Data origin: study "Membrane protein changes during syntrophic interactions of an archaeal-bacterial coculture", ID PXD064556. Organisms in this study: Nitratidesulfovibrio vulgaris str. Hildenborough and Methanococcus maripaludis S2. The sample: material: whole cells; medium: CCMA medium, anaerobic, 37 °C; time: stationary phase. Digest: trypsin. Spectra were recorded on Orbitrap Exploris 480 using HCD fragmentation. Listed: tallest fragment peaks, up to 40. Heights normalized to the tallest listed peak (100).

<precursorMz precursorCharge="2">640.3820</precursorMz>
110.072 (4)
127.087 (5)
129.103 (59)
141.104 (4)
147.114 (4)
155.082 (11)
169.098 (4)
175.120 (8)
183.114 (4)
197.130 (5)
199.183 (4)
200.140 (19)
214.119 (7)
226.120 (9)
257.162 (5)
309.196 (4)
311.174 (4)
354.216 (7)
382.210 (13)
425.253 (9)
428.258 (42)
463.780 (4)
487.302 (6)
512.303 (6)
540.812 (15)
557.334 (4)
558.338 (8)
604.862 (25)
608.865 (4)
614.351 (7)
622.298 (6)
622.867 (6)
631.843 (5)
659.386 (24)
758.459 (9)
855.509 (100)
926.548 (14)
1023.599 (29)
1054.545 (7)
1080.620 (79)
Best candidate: AKGPAPVTAAVAAR
Match probability: 0.99
Modified residues: none
Elemental formula: C56H98N18O16
Calculated mass: 1278.7408 Da
Error: +6.7 ppm
Protein match: Efflux transporter, RND family, MFP subunit (DVU_0437, Q72EY1)
Residues: 74-87
Organism: Nitratidesulfovibrio vulgaris
Fragment ions:
110.072 (4) (?)
127.087 (5) (int. GP-CO)
129.103 (59) (?)
141.104 (4) (int. PA-CO)
147.114 (4) (?)
155.082 (11) (int. GP)
169.098 (4) (int. PA)
175.120 (8) (y1)
183.114 (4) (b2-NH3)
197.130 (5) (int. PV)
199.183 (4) (?)
200.140 (19) (b2)
214.119 (7) (?)
226.120 (9) (int. GPA)
257.162 (5) (b3)
309.196 (4) (?)
311.174 (4) (?)
354.216 (7) (b4)
382.210 (13) (?)
425.253 (9) (b5)
428.258 (42) (y9++)
463.780 (4) (y10++)
487.302 (6) (y5)
512.303 (6) (y11++)
540.812 (15) (y12++)
557.334 (4) (?)
558.338 (8) (y6)
604.862 (25) (y13++)
608.865 (4) (?)
614.351 (7) (?)
622.298 (6) (?)
622.867 (6) (?)
631.843 (5) (?)
659.386 (24) (y7)
758.459 (9) (y8)
855.509 (100) (y9)
926.548 (14) (y10)
1023.599 (29) (y11)
1054.545 (7) (?)
1080.620 (79) (y12)